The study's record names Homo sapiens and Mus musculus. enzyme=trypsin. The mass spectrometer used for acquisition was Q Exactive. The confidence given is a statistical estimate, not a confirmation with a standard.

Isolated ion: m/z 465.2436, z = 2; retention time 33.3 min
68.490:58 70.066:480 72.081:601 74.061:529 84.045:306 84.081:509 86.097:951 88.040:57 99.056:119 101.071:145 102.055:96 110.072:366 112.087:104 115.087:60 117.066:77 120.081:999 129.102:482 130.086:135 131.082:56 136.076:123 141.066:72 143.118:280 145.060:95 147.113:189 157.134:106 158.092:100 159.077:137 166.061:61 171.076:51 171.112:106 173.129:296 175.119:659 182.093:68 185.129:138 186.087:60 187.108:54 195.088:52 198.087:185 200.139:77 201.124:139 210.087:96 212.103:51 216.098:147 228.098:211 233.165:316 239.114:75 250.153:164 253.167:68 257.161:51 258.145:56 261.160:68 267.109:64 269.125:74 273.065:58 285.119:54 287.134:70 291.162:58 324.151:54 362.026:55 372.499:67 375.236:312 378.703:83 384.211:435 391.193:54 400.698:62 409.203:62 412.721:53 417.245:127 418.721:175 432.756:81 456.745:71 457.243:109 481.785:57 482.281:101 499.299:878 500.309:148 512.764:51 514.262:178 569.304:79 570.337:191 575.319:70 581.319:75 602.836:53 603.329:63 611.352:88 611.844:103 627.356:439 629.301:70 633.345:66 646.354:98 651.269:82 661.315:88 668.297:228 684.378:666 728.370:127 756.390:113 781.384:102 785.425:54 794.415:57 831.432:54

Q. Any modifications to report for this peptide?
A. No, there is none to report.

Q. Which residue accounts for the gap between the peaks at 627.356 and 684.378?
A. Gap of 57.022 observed, consistent with residue mass 57.021 for glycine (G).

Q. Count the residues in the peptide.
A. Peptide length = 10 residues.

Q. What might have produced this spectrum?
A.
1. GSTGGAPNLR (confidence 99%)

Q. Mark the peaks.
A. 70.066 [immonium P]; 74.061 [immonium T]; 86.097 [immonium L/I]; 112.087 [immonium R-NH3]; 117.066 [a2]; 145.060 [b2]; 158.092 [y1-NH3]; 175.119 [y1]; 186.087 [internal GGA]; 198.087 [internal TGG-H2O]; 216.098 [internal TGG]; 228.098 [b3-H2O]; 285.119 [b4-H2O]; 287.134 [internal TGGA]; 384.211 [y8-H2O^2]; 499.299 [y4]; 570.337 [y5]; 627.356 [y6]; 684.378 [y7]; 785.425 [y8]

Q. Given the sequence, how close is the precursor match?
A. Since the calculated m/z is 465.2436, the error works out to 0.0 ppm.

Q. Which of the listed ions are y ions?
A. y1, y4, y5, y6, y7 and y8.

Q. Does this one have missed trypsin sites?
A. Missed cleavages: none.

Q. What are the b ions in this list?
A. b2.